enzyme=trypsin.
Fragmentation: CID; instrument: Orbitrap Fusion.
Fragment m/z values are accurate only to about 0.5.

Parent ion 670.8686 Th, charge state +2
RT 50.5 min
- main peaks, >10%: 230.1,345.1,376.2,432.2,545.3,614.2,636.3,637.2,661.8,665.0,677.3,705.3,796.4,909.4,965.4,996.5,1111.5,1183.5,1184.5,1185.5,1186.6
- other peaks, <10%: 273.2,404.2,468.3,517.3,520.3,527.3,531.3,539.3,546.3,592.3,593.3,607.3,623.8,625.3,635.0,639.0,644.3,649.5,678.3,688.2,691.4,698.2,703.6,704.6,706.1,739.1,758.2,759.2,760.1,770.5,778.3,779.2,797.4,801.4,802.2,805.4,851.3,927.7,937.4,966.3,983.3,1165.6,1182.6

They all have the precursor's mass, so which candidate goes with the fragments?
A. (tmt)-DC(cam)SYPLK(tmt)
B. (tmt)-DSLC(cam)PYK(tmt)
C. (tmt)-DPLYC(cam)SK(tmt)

It is B, (tmt)-DSLC(cam)PYK(tmt). Matching b and y ions: 5 for A, 12 for B and 5 for C.

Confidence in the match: 99%
What each peak is: b1 at 345.1, y1 at 376.2, a2 at 404.2, b2 at 432.2, a3 at 517.3, b3-H2O at 527.3, y2 at 539.3, b3 at 545.3, b3+i at 546.3, y3 at 636.3, y3+i at 637.2, parent-H2O^2 at 661.8, a4 at 677.3, b4 at 705.3, b4+i at 706.1, y4-H2O at 778.3, y4 at 796.4, y4+i at 797.4, b5 at 802.2, y5 at 909.4, a6 at 937.4, b6 at 965.4, b6+i at 966.3, y6 at 996.5